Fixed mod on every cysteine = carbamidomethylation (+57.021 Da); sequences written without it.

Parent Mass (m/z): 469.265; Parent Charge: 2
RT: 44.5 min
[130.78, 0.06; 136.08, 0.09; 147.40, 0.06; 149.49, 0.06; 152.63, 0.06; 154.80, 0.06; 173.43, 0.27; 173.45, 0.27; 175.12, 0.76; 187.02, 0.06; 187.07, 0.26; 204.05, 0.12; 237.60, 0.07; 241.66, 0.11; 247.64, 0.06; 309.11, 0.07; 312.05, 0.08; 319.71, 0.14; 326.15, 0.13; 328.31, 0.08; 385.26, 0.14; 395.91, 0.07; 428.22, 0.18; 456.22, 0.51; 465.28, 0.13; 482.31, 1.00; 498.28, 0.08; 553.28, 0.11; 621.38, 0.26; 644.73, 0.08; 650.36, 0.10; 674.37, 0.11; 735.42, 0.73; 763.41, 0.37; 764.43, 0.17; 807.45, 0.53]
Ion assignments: 482.31 -> y4 | 175.12 -> y1 | 735.42 -> a7 | 807.45 -> y7-NH3 | 456.22 -> b4 | 763.41 -> b7 | 621.38 -> y5-NH3 | 187.07 -> internal-GE | 428.22 -> a4 | 319.71 -> y5++ | 385.26 -> y3 | 465.28 -> y4-NH3 | 553.28 -> b5 | 241.66 -> y4++
Plausible peptides:
* (ac)-AGERPPLR	98%
Modifications: acetylation on the N-terminus; Backbone bonds with an ion: 4 of 7; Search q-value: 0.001; Taxon: Mus musculus; Precursor neutral mass: 936.515 Da

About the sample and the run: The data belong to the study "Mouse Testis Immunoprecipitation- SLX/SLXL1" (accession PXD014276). The sample material stems from Mus musculus. Testis lysate IP with SLX/SLXL1 antibody on protein A Dynabeads, on-bead trypsin digestion, C18 desalting, nano LC (C18 50 cm, 180 min gradient), Orbitrap Fusion, data-dependent CID. Recorded for this sample: material: testis lysate; treatment: SLX/SLXL1 antibody immunoprecipitation. Proteins were proteolysed with trypsin. These are HCD spectra.